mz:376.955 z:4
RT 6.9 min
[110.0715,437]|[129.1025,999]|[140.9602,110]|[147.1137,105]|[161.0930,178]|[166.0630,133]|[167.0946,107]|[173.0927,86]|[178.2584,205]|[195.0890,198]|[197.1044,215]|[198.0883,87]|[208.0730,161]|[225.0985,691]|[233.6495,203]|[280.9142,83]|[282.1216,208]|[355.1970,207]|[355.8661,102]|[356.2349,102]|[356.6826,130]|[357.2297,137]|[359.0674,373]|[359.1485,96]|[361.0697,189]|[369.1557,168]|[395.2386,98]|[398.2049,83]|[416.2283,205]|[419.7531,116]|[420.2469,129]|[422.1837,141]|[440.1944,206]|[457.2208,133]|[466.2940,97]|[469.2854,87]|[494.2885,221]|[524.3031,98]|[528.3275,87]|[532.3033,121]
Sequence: SHGSAQVKGHGAKVAA (very strong)
PTMs: none
Formula: C63H105N23O20
Theoretical neutral mass: 1503.7906 Da
Intensity explained: 36%
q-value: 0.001
Source protein: Hemoglobin subunit alpha (HBA, P01966)
Position in protein: 50-65
Neutral mass: 1503.791 Da
Residues the ladder does not order: G9-V14
Peaks accounted for: imm H (110.0715), y2 (161.0930), a2 (197.1044), b2 (225.0985), b3 (282.1216), y15(4+) (355.1970), b4 (369.1557), b8(2+) (398.2049), y9(2+) (419.7531), b5-H2O (422.1837), b5 (440.1944), y10(2+) (469.2854)

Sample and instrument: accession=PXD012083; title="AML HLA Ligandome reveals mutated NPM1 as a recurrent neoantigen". Sample: Homo sapiens. Experimental condition: clinical group: acute myeloid leukemia; extract: HLA-bound peptides (immunoprecipitation). Enzyme: none (no digestion step). Fragmentation | HCD.